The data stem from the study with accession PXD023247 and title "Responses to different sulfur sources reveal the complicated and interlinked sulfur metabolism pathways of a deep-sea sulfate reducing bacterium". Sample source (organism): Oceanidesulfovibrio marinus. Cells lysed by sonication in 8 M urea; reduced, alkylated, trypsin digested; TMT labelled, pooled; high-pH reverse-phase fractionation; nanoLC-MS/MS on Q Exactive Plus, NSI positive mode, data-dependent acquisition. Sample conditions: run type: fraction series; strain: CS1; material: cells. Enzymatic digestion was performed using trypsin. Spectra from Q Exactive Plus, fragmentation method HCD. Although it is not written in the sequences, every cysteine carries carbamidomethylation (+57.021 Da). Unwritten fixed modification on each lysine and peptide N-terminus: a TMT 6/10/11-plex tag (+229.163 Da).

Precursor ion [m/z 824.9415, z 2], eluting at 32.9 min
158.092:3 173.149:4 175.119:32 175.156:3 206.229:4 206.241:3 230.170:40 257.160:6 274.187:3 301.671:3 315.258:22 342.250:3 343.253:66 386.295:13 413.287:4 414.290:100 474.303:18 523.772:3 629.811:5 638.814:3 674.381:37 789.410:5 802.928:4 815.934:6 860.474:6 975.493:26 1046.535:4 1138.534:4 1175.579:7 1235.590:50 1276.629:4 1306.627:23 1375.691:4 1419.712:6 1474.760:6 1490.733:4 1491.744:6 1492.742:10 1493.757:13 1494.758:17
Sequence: LAPYGEDAETVVR [almost certain]
Calculated monoisotopic mass: 1647.8671 Da; Explained intensity: 84%; Residues the ladder does not order: Y4-E6
Annotated peaks: [(175.119, "y1"), (274.187, "y2"), (474.303, "y4"), (674.381, "y6"), (789.410, "y7"), (1138.534, "y10"), (1235.590, "y11"), (1306.627, "y12"), (343.253, "b1"), (414.290, "b2"), (860.474, "b6"), (975.493, "b7"), (1046.535, "b8"), (1175.579, "b9"), (1276.629, "b10"), (1375.691, "b11"), (1474.760, "b12"), (158.092, "y1-17"), (257.160, "y2-17"), (315.258, "a1"), (386.295, "a2"), (815.934, "parent-18^2"), (230.170, "whole tag")]